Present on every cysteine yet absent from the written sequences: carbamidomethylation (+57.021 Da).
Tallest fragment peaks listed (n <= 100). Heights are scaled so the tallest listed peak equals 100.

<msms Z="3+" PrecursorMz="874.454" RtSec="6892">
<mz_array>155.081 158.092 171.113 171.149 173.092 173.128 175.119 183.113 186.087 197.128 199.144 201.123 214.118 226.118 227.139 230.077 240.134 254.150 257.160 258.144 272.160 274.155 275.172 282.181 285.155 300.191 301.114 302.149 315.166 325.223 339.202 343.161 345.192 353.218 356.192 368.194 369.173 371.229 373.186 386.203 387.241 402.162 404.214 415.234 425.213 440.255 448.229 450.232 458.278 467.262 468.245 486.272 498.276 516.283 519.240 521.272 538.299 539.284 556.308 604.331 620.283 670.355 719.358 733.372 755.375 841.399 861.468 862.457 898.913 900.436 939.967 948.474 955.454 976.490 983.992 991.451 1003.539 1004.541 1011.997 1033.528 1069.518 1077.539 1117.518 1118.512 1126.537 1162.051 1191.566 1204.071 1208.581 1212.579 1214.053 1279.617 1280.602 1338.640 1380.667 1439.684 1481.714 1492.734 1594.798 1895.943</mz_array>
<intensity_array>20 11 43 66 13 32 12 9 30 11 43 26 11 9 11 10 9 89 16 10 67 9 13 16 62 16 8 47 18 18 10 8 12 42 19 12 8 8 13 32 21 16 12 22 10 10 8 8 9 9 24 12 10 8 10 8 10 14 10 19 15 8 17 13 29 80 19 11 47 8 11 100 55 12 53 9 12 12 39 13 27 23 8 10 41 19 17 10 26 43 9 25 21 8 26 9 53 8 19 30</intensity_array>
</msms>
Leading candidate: GITVNAVAPGFITTAMTDKLTDEQK
Estimated probability: 0.99
Modified residues: none
Monoisotopic mass: 2620.3418 Da
Explained intensity: 48%
Cleavages seen: 19 of 24
Protein match: 3-oxoacyl-[acyl-carrier-protein] reductase (fabG, Q5LR56)
Position in protein: 174-198
Taxon: Ruegeria pomeroyi
Peak identities:
mz,ion
275.172,y2+
404.214,y3+
519.240,y4+
620.283,y5+
733.372,y6+
861.468,y7+
976.490,y8+
1077.539,y9+
1208.581,y10+
1279.617,y11+
1380.667,y12+
1481.714,y13+
1594.798,y14+
1895.943,y17+
948.474,y17++
983.992,y18++
1033.528,y19++
171.113,b2+
272.160,b3+
371.229,b4+
556.308,b6+
257.160,y2-H2O+
258.144,y2-NH3+
386.203,y3-H2O+
939.967,y17-NH3++
254.150,b3-H2O+
353.218,b4-H2O+
467.262,b5-H2O+
468.245,b5-NH3+
538.299,b6-H2O+
226.118,internal APG
285.155,internal VNA
302.149,internal PGF
315.166,internal TVN
339.202,internal AVAP
356.192,internal NAVA
373.186,internal APGF
415.234,internal PGFI
516.283,internal PGFIT

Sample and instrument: The study's record names Alteromonas macleodii and Ruegeria pomeroyi DSS-3. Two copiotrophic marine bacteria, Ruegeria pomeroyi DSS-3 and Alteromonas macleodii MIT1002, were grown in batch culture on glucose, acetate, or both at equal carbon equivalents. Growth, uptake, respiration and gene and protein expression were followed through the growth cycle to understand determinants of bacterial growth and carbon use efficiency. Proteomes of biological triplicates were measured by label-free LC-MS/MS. The sample: strain: DSS-3; material: cells; medium: glucose + acetate. The enzyme used for digestion was trypsin. Acquisition was done on Orbitrap Fusion.